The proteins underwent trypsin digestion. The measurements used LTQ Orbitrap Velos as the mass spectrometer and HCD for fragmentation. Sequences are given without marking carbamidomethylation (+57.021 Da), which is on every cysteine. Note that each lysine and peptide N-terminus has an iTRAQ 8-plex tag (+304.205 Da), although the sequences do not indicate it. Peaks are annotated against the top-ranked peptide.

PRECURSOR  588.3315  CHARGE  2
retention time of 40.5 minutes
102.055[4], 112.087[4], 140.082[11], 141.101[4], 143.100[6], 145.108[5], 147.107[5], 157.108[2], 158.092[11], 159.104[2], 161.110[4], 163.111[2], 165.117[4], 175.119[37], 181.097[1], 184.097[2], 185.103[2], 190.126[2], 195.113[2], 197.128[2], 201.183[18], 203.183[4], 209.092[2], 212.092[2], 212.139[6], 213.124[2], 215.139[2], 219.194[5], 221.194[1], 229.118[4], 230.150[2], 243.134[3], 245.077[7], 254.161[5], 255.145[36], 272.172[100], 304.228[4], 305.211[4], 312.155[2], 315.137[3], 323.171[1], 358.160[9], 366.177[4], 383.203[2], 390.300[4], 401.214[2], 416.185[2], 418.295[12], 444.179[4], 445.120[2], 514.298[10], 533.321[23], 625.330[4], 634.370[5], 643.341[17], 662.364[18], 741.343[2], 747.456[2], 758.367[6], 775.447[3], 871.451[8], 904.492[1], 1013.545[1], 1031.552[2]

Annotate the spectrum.
y1 +R at 175.119; y2 +P at 272.172; y3 +E at 401.214; y4 +L at 514.298; y5 +E at 643.341; y6 +D at 758.367; b1 +I at 418.295; b2 +D at 533.321; b3 +E at 662.364; b4 +L at 775.447; b5 +E at 904.492; y1-H2O at 157.108; y1-NH3 at 158.092; y2-H2O at 254.161; y2-NH3 at 255.145; y3-H2O at 383.203; y5-H2O at 625.330; y6-NH3 at 741.343; a1 at 390.300; a3 at 634.370; a4 at 747.456; internal EL-CO at 215.139; internal EL at 243.134; internal DE at 245.077; internal DEL at 358.160; E immonium at 102.055; R-NH3 immonium at 112.087; tag ion at 305.211

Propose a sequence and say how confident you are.
IDELEPR
Confidence: confident, 99%

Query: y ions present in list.
y1, y2, y3, y4, y5 and y6.

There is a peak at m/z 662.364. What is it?
The peak at m/z 662.364 is the ion b3, which here means the first 3 residues (IDE), charge 1+.